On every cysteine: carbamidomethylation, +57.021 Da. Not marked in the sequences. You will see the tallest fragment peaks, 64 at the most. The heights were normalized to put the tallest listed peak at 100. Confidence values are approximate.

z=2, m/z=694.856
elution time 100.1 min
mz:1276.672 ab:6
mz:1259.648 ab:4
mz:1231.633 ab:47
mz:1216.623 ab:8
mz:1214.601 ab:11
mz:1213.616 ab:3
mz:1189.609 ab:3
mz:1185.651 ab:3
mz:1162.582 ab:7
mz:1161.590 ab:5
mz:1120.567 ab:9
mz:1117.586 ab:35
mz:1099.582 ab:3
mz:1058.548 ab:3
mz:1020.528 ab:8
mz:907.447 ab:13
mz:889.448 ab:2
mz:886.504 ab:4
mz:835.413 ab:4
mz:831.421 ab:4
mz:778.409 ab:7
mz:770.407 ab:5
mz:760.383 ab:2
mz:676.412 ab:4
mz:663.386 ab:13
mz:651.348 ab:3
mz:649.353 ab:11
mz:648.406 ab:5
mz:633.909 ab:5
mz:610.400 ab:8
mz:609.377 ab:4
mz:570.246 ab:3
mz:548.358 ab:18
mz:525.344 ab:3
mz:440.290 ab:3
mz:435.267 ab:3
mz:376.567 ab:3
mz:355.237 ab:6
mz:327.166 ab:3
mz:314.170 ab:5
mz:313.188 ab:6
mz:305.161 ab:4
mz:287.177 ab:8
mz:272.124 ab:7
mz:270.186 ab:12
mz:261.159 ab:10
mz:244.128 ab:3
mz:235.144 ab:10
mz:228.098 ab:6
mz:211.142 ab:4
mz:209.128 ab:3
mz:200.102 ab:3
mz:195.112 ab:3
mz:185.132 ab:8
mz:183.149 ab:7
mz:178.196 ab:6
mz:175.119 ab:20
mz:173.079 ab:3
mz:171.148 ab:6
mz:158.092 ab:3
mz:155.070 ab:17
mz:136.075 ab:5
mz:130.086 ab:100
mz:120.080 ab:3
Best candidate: [+28.0313]-ENPIEDDLIFR [90%]
Mods: dimethylation on the N-terminus; Molecular formula: C62H97N15O21; Bonds covered: 9 of 10; Order not shown by the fragments: I9-F10
What each peak is: immonium F (120.08) | a1 (130.09) | y1-NH3 (158.09) | y1 (175.12) | int. PI-CO (183.15) | int. PI (211.14) | a2 (244.13) | int. IF (261.16) | b2 (272.12) | y2-NH3 (305.16) | y3 (435.27) | y4 (548.36) | y5 (663.39) | y6 (778.41) | y7-H2O (889.45) | y7 (907.45) | y8 (1020.53) | y9-H2O (1099.58) | y9 (1117.59) | y10-H2O (1213.62) | b10 (1214.60) | y10 (1231.63)

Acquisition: The biological material was derived from Mus musculus. Recorded for this sample: strain: C57BL/6; material: primary cortical neurons (embryonic, 7 days in vitro); medium: neurobasal medium with B27; extract: N-terminal peptide enrichment (TAILS); fraction: fraction 1. The digesting enzyme was trypsin. Fragment spectra were generated by HCD and measured on LTQ Orbitrap.